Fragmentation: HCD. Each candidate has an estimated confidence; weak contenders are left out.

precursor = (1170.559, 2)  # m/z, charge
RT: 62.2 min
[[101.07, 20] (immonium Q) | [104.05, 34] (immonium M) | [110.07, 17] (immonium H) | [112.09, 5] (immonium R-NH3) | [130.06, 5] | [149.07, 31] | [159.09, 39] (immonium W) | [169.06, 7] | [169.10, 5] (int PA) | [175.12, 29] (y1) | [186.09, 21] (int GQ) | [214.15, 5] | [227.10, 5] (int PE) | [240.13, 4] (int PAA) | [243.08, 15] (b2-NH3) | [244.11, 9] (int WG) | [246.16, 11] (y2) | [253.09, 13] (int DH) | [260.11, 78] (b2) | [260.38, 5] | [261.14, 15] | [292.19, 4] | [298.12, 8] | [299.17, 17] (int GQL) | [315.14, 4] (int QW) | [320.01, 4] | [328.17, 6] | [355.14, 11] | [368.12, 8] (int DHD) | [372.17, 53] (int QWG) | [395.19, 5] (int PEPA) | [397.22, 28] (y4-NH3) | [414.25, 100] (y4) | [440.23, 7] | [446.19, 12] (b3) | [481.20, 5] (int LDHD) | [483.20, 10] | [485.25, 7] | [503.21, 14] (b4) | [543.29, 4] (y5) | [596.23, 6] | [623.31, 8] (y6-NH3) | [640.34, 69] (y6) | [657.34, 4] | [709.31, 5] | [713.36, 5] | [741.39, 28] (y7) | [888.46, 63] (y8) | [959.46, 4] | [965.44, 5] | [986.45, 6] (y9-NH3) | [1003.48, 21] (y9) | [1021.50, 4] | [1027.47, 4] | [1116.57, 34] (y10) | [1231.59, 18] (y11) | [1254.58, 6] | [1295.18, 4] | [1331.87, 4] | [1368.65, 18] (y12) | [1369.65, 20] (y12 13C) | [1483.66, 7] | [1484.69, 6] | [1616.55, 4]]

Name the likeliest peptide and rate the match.
MQWGQLLDHDLDFTPEPAAR
How sure: 99%

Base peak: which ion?
m/z: 414.25 | Ion: y4 | Description: the last 4 residues (PAAR), charge 1+

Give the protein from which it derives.
Myeloperoxidase (MPO, P05164), residues 253 to 272.

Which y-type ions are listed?
y1, y2, y4, y5, y6, y7, y8, y9, y10, y11 and y12.